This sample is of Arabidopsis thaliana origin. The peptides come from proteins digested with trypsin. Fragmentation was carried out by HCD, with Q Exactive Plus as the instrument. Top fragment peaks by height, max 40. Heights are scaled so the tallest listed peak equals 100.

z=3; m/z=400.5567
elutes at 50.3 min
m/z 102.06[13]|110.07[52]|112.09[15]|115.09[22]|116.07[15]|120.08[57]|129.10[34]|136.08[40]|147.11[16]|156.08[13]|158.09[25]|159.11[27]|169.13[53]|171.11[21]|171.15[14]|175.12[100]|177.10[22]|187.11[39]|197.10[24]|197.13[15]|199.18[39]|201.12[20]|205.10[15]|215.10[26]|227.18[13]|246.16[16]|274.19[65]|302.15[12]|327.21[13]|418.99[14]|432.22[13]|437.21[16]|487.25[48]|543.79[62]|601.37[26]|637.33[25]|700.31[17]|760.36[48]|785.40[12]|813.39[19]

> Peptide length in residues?
Number of residues: 10.

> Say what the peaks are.
175.12: y1
274.19: y2
760.36: y6
487.25: y8^2+
543.79: y9^2+
227.18: b2
158.09: y1-17
199.18: a2
327.21: int LGR
102.06: imm. E
112.09: imm. R-17

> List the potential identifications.
ILGRPMEEVR
P(correct): 0.99

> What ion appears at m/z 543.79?
The ion at m/z 543.79 is y9^2+, corresponding to the last 9 residues (LGRPMEEVR), charge 2+.

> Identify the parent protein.
Calcium-dependent protein kinase 3 (CPK3, Q42479), residues 66 to 75 (shared; other genes: 1).

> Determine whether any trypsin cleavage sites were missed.
Count: 0.